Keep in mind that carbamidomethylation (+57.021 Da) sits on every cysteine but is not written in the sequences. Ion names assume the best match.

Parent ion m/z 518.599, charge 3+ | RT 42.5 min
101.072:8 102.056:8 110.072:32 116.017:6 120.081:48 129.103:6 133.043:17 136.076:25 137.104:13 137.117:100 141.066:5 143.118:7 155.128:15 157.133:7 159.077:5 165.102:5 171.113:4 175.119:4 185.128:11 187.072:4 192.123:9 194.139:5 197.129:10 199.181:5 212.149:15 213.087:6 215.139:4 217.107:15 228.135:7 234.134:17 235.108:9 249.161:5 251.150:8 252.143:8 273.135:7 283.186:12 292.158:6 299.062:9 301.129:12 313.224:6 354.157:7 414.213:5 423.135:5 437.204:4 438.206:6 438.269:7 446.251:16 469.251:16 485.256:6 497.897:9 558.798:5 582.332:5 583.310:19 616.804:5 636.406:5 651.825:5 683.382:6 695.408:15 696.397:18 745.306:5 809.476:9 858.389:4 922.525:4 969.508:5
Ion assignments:
y_1-H2O: 137.117
immonium F: 120.081
immonium H: 110.072
immonium Y: 136.076
y_5: 583.310
y_6: 696.397
immonium C(cam): 133.043
b_2-H2O: 234.134
y_4: 446.251
y_2: 212.149
y_1: 155.128
y_3: 283.186
y_7: 809.476
b_2: 252.143
y_5²⁺: 292.158
y_8²⁺: 485.256
b_4: 438.206
y_2-H2O: 194.139
y_11²⁺: 651.825
internal-IHY: 414.213
b_6: 745.306
internal-DFC: 423.135
y_8: 969.508
y_9²⁺: 558.798
b_7: 858.389
Call: DK[Label:13C(6)15N(2)]ADFCIIHYAGK[Label:13C(6)15N(2)] [0.99]
Modified residues: a heavy SILAC label on K2 and a heavy SILAC label on K13
Monoisotopic mass: 1552.7679 Da
Intensity explained: 59%
Backbone bonds with an ion: 10 of 12

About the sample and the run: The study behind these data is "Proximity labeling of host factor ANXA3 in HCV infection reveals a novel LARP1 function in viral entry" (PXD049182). Sample conditions: organism: Homo sapiens; hepatitis C virus; strain: Huh7.5; material: cell lysate streptavidin pull-down; extract: biotinylated proteins, streptavidin enrichment, in-gel trypsin digest. Digest: trypsin. MS instrument: Q Exactive | fragmentation: HCD.